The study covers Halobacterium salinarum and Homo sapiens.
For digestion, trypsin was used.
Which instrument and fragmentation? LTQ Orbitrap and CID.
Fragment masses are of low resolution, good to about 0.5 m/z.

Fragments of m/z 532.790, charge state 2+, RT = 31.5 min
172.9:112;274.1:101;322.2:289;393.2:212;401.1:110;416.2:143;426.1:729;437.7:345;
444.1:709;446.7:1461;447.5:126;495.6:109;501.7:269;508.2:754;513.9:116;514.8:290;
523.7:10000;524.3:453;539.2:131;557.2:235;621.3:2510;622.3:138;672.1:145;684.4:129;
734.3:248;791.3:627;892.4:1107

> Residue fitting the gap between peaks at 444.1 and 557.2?
gap=113.1; residue=leucine or isoleucine (L/I); residue mass=113.1

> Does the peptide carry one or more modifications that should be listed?
None to report.

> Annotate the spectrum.
322.2 (y2), 393.2 (y3), 426.1 (b5-H2O), 437.7 (y8-H2O(2+)), 444.1 (b5), 446.7 (y8(2+)), 508.2 (y4), 523.7 (precursor-H2O(2+)), 539.2 (b6-H2O), 557.2 (b6), 621.3 (y5), 622.3 (y5 isotope), 734.3 (y6), 791.3 (y7), 892.4 (y8)

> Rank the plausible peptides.
TATGIIDAFR (99%)